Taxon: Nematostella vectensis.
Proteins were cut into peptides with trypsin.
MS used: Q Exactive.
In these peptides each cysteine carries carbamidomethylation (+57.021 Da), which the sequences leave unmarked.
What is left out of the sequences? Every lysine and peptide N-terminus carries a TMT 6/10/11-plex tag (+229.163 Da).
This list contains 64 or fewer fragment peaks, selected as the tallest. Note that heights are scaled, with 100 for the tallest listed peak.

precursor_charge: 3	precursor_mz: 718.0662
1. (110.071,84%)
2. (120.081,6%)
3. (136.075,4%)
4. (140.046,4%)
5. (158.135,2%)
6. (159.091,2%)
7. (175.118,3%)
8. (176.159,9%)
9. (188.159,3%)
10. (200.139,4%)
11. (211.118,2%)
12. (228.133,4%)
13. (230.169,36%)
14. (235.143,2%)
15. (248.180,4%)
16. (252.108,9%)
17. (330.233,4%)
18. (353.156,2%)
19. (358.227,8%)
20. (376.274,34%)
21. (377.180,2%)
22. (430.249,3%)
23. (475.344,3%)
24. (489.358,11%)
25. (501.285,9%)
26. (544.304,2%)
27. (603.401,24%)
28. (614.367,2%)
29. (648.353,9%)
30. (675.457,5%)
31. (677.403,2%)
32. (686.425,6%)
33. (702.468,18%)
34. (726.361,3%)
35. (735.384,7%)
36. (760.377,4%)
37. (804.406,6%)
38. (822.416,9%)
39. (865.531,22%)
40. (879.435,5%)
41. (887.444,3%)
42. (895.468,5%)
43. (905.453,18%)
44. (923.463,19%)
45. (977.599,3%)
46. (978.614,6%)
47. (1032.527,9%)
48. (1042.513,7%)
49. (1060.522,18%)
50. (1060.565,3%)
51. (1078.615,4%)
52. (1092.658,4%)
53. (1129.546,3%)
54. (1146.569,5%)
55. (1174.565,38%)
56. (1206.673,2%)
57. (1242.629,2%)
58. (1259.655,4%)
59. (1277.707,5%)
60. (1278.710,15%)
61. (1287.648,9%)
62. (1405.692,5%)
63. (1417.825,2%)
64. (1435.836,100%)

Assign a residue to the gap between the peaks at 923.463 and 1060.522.
Gap 137.059: histidine (H), residue mass 137.059.

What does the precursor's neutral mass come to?
2151.177 Da, where the mass equals 3 times (m/z − 1.00728).

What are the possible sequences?
- EAAFSSTHNIYVNIK, probability 99%

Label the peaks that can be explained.
376.274 = y_1 +K; 489.358 = y_2 +I; 603.401 = y_3 +N; 702.468 = y_4 +V; 865.531 = y_5 +Y; 978.614 = y_6 +I; 1092.658 = y_7 +N; 430.249 = b_2 +EA; 501.285 = b_3 +A; 648.353 = b_4 +F; 735.384 = b_5 +S; 822.416 = b_6 +S; 923.463 = b_7 +T; 1060.522 = b_8 +H; 1174.565 = b_9 +N; 1287.648 = b_10 +I; 804.406 = b_6-18; 905.453 = b_7-18; 1042.513 = b_8-18; 895.468 = a_7; 1032.527 = a_8; 1146.569 = a_9; 1259.655 = a_10; 200.139 = internal-NI-28; 228.133 = internal-NI; 252.108 = internal-HN; 353.156 = internal-THN; 377.180 = internal-YVN; 110.071 = immonium H; 120.081 = immonium F; 136.075 = immonium Y; 230.169 = whole tag

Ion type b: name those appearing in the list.
b2, b3, b4, b5, b6, b7, b8, b9 and b10.

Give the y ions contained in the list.
y1, y2, y3, y4, y5, y6 and y7.

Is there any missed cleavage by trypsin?
There are none.

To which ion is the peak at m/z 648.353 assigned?
m/z 648.353 corresponds to b_4, i.e. the first 4 residues (EAAF), charge 1+.